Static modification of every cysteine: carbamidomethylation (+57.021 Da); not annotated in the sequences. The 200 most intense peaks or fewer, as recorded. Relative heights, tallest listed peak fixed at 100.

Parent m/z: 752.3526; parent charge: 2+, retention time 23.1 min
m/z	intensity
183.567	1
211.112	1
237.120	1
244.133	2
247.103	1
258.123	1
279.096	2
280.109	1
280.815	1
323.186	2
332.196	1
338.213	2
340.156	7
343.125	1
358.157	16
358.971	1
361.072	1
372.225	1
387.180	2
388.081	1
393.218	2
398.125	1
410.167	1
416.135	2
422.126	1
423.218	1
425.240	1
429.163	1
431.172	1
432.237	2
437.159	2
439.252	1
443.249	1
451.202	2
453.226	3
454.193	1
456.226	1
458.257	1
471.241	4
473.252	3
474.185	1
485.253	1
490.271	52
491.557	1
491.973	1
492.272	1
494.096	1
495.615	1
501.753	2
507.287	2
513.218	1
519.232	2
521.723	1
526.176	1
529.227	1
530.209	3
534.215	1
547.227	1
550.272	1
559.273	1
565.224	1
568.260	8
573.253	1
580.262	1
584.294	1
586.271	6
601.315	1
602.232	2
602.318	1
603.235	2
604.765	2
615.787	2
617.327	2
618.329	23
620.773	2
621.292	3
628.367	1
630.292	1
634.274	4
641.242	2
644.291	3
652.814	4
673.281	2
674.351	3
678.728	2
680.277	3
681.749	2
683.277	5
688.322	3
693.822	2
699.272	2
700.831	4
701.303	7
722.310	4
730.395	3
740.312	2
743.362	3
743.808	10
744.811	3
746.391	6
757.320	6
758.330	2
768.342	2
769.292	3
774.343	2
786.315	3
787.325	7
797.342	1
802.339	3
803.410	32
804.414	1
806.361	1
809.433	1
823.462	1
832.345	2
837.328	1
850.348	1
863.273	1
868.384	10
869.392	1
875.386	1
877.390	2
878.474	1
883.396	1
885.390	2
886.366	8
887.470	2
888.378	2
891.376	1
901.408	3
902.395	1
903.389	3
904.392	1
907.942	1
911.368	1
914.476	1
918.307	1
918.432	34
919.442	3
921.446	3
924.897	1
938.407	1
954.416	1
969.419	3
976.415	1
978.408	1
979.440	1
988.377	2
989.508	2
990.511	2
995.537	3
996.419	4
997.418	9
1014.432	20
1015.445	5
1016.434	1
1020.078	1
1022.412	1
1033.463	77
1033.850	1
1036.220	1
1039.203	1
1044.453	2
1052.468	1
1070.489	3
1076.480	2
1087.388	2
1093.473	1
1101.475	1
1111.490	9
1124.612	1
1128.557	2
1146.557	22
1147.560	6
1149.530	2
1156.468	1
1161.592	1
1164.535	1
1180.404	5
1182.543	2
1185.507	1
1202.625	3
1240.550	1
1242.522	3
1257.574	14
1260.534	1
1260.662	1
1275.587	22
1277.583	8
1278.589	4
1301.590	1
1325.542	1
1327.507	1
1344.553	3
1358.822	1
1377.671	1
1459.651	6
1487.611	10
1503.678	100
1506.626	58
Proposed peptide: EVEIDDGQQPAFR (0.99)
Monoisotopic mass: 1502.7001 Da
Backbone bonds with an ion: 10 of 12
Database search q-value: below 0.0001
Protein match: Sister chromatid separation protein (PDIGIT_LOCUS8523, A0A9W4UIE2)
Position in protein: 142-154
Taxon: Periconia digitata
Order not fixed by the main ion series: E1-V2, F12-R13
Peak assignments: y3 +AFR at 393.218 | y4 +P at 490.271 | y5 +Q at 618.329 | y6 +Q at 746.391 | y7 +G at 803.410 | y8 +D at 918.432 | y9 +D at 1033.463 | y10 +I at 1146.557 | y11 +E at 1275.587 | b3 +EVE at 358.157 | b4 +I at 471.241 | b5 +D at 586.271 | b6 +D at 701.303 | b8 +GQ at 886.366 | b9 +Q at 1014.432 | b10 +P at 1111.490 | b11 +A at 1182.543 | y4-NH3 at 473.252 | y5-NH3 at 601.315 | y8-NH3 at 901.408 | y8-NH3^2+ at 451.202 | y9-NH3 at 1016.434 | y10-H2O at 1128.557 | y11-H2O at 1257.574 | b3-H2O at 340.156 | b4-H2O at 453.226 | b5-H2O at 568.260 | b6-H2O at 683.277 | b7-H2O at 740.312 | b8-H2O at 868.384 | b9-H2O at 996.419 | b9-NH3 at 997.418 | b10-H2O at 1093.473 | a4 at 443.249 | prec-H2O^2+ at 743.362 | int(DDGQ) at 416.135 | y5-NH3 13C at 602.318 | y7 13C at 804.414 | b8-H2O 13C at 869.392 | y8 13C at 919.442 | y10 13C at 1147.560

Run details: The sample was obtained from Periconia digitata. Sample details: strain: Y3 (CNCM I-4278); material: mycelium. Enzyme used for proteolysis: trypsin. Instrument = timsTOF Pro.